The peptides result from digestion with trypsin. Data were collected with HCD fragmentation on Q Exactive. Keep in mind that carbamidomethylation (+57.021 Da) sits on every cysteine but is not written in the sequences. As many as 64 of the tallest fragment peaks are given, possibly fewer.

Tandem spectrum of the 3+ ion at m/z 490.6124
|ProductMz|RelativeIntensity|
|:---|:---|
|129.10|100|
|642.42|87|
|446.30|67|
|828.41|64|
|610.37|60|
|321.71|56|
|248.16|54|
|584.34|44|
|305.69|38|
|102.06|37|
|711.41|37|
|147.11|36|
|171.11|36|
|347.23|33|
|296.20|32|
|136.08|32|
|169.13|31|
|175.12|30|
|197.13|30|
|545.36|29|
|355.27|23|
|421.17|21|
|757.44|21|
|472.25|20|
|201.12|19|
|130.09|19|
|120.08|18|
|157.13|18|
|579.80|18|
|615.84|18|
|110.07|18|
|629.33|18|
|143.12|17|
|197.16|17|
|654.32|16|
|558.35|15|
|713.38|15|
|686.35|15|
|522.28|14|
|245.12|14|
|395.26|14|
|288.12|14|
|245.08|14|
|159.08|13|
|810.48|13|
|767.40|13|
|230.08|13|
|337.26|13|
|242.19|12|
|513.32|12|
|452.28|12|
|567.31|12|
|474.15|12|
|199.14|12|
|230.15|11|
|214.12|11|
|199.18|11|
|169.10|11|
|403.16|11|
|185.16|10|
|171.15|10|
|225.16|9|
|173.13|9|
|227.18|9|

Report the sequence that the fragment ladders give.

Neutral precursor mass: 1468.815 Da, from m/z 490.6124 at charge 3+.

Series: y; read from: C-terminus; start: water plus a proton (19.018):
y1 147.11: +128.09 = K
y2 248.16: +101.05 = T
y3 347.23: +99.07 = V
y4 446.30: +99.07 = V
y5 545.36: +99.06 = V
y6 642.42: +97.06 = P
y7 757.44: +115.02 = D
Between the last y ion and the whole peptide (MH+): 712.38 = a stretch of undetermined residues

b ions read from the N-terminal end; the starting point is a proton (1.007):
b2 242.19: +241.18 = possibly K + L/I (order not shown)
b3 355.27: +113.08 = L/I
b5 584.34: +229.07 = possibly D + N (order not shown)
b6 713.38: +129.04 = E
b7 828.41: +115.03 = D

Combined: (241.18 Da)L(229.07 Da)EDPVVVTK. These steps give only the mass of each gap. I and L are not distinguished.

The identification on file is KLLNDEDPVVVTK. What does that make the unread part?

241.18 = KL (calculated 241.179)
229.07 = ND (calculated 229.070)
Whole peptide: calculated 1468.814 Da, measured 1468.815.

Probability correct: 99%
Ions assigned: immonium E (102.06); y(1)-18 (129.10); y(1)-17 (130.09); y(1) (147.11); b(3)-18(2+) (169.13); int(VV-28) (171.15); int(VT-28) (173.13); int(PV) (197.13); int(VV) (199.14); int(LL-28) (199.18); int(VT) (201.12); b(2)-17 (225.16); int(LL) (227.18); int(ND) (230.08); y(2)-18 (230.15); b(2) (242.19); int(DE) (245.08); y(2) (248.16); int(PVV) (296.20); y(6)(2+) (321.71); b(3)-18 (337.26); y(3) (347.23); b(3) (355.27); int(PVVV) (395.26); y(4) (446.30); b(4)-17 (452.28); int(NDED) (474.15); y(5) (545.36); b(5)-17 (567.31); b(5) (584.34); y(6) (642.42); b(6) (713.38); y(7) (757.44); b(7) (828.41)